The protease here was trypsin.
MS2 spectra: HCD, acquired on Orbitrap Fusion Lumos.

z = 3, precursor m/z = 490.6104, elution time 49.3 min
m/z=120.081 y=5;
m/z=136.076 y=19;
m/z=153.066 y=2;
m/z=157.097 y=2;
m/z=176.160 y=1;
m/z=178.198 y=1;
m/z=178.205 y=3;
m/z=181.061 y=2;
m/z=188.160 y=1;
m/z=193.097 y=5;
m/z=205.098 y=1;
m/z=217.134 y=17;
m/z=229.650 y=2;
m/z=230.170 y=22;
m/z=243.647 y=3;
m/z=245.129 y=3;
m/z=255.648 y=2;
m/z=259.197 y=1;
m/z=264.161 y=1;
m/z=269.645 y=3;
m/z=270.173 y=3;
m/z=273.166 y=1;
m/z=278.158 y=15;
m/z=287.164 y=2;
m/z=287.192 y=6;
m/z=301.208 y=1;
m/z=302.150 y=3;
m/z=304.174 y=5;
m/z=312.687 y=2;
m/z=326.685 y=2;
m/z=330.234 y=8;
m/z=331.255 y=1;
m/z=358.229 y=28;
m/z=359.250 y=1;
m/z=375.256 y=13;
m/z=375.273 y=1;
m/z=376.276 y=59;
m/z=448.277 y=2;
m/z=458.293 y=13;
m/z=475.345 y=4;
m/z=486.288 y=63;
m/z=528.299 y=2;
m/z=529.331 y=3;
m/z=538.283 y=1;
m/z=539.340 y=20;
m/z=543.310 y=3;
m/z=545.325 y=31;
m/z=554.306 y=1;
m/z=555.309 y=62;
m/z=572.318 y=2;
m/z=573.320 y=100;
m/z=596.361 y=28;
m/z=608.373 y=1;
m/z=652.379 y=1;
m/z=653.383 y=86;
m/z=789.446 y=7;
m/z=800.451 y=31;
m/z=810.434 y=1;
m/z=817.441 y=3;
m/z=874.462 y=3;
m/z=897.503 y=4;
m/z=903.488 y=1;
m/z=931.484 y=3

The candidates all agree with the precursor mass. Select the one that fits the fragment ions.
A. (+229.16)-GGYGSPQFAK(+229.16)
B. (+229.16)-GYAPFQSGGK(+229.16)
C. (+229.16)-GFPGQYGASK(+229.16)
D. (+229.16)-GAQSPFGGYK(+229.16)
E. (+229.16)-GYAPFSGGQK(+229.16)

Candidate D.

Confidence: very high
What each peak is:
imm F	120.081
imm Y	136.076
internal-FG	205.098
internal-PF-CO	217.134
tag ion	230.170
internal-PF	245.129
a1	259.197
y2²⁺	270.173
b1	287.192
internal-PFG	302.150
a2	330.234
b2	358.229
y1-NH3	359.250
y1	376.276
a3	458.293
b3	486.288
y2	539.340
a4	545.325
b4-H2O	555.309
b4	573.320
y3	596.361
y4	653.383
a6	789.446
y5	800.451
b6	817.441
b7	874.462
y6	897.503
a8	903.488
b8	931.484